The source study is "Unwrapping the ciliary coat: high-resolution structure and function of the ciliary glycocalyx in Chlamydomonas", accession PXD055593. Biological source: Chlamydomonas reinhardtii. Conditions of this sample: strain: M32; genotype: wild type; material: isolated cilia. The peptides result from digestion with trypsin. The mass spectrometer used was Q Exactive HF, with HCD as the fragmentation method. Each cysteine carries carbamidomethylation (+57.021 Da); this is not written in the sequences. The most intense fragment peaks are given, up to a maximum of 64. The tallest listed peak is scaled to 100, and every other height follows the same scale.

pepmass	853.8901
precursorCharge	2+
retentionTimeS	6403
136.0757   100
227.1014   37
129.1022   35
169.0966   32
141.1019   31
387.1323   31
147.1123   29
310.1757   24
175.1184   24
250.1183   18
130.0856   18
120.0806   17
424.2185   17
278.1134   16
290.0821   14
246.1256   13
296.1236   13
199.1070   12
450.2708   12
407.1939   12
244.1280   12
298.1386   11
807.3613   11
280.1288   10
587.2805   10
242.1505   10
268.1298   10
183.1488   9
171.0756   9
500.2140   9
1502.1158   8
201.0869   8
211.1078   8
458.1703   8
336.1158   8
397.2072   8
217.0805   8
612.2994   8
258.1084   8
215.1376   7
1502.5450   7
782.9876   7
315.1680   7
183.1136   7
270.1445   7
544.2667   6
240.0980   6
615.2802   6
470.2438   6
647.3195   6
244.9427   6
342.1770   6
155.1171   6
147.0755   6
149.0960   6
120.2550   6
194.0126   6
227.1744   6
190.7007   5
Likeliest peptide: APECLLTDGYYNYK
Assignment confidence: firm
Formula: C77H111N17O25S
Error: -0.1 ppm
Cleavages seen: 8 of 13
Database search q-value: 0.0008
Protein: Long flagella protein LF4 (LF4, Q7X678)
Protein positions: 169-182
Species: Chlamydomonas reinhardtii
Observed mass: 1705.766 Da
Annotation: y1-H2O at 129.1022 | y1-NH3 at 130.0856 | Imm-Y at 136.0757 | a2 at 141.1019 | y1 at 147.1123 | b2 at 169.0966 | a3 at 270.1445 | b3-H2O at 280.1288 | b3 at 298.1386 | y2 at 310.1757 | internal-DGY at 336.1158 | internal-PEC at 387.1323 | y3-NH3 at 407.1939 | y3 at 424.2185 | b4 at 458.1703 | internal-PECL at 500.2140 | y4 at 587.2805 | y6 at 807.3613